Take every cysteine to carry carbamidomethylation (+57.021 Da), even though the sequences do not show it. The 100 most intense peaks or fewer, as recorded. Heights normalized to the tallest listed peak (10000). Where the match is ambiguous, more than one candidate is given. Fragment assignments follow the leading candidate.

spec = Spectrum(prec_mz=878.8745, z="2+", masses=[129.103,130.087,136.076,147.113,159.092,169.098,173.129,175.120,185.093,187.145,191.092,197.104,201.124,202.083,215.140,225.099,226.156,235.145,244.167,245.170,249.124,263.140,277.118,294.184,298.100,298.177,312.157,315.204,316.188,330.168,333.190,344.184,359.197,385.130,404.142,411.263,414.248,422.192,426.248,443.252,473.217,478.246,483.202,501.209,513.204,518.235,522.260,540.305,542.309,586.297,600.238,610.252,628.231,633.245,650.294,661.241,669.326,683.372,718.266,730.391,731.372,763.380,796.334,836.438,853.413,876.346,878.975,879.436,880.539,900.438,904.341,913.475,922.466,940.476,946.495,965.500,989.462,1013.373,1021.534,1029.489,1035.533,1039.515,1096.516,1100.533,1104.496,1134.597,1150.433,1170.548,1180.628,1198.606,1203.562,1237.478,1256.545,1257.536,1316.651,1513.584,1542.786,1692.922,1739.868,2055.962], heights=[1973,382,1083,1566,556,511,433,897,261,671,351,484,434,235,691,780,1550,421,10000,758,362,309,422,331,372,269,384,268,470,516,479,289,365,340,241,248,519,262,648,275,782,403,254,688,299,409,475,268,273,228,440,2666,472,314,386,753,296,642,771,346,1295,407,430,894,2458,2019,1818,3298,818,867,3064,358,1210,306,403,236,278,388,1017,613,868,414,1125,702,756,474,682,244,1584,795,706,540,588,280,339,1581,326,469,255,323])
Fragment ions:
mz,ion
129.103,y1-H2O
130.087,y1-NH3
136.076,Imm-Y
147.113,y1
159.092,Imm-W
226.156,y2-H2O
244.167,y2
245.170,y2+i
249.124,a2
277.118,b2
359.197,y3
385.130,internal SHC
404.142,internal CGW
473.217,a4
483.202,b4-H2O
501.209,b4
522.260,y4
610.252,internal PSFYD
633.245,a5
661.241,b5
669.326,y5
718.266,b6
796.334,y13-H2O^2
853.413,y7
876.346,a7
904.341,b7
1096.516,y9
1256.545,y10
1513.584,b12
Shortlist:
#1 FESHCGWPSFYDPK [99%]
Error: -0.4 ppm | Explained intensity: 49% | Bonds covered: 10 of 13 | Protein match: peptide-methionine (R)-S-oxide reductase (msrB, A0ABY3Z119) | Taxon: Streptomyces rimosus | Precursor neutral mass: 1755.734 Da | Residues whose order the peaks leave open: F1-E2, S3-H4, P8-S9

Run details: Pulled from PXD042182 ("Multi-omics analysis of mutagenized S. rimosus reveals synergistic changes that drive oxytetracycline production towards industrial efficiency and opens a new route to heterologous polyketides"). The analysed material came from Streptomyces rimosus subsp. rimosus. Conditions of this sample: material: cells. The sample was digested using trypsin. The instrument in this experiment was Q Exactive HF. Peaks come from MaxQuant's processed lists, in which most multiply charged fragments are given as 1+.